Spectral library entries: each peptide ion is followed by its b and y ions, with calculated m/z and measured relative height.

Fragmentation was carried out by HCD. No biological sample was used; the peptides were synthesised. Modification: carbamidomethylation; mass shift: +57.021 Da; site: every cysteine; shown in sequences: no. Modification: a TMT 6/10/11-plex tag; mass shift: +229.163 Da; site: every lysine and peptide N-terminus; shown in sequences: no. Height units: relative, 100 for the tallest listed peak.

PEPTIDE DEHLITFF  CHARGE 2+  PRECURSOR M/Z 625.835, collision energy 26
166.086 4 y1
313.155 22 y2
345.197 4 b1
362.695 71 b4++
414.202 13 y3
419.237 55 b5++
469.761 100 b6++
474.240 4 b2
527.286 4 y4
543.295 27 b7++
611.299 35 b3
724.383 44 b4
837.467 56 b5
938.514 13 b6

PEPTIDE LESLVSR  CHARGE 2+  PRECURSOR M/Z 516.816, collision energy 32
175.119 91 y1
262.151 7 y2
343.254 25 b1
361.219 5 y3
472.297 30 b2
474.303 6 y4
559.329 32 b3
561.336 40 y5
672.413 100 b4
690.378 35 y6
771.481 82 b5
858.513 55 b6

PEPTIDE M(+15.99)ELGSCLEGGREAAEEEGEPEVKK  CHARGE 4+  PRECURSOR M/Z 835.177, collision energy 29
376.276 11 y1
416.805 21 y3++
529.852 100 y5++
622.884 21 y7++
687.406 5 y8++
725.055 32 y16+++
733.534 5 y2
751.927 11 y9++
851.967 11 y11++
887.485 11 y12++
907.125 11 y21+++
944.820 11 y22+++
952.007 5 y13++
987.834 11 y23+++
988.144 16 b23+++
1058.697 11 y5
1140.501 21 b19++
1165.543 5 b8

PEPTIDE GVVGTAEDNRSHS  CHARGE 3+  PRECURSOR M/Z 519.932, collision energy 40
106.050 4 y1
243.109 11 y2
287.192 21 b1
300.646 8 y5++
330.141 5 y3
386.260 100 b2
458.199 2 y8++
485.328 49 b3
486.242 3 y4
542.350 65 b4
600.285 21 y5
614.828 5 b10++
643.398 27 b5
658.344 2 b11++
714.435 10 b6
715.312 15 y6
844.354 11 y7
915.391 8 y8
958.504 3 b8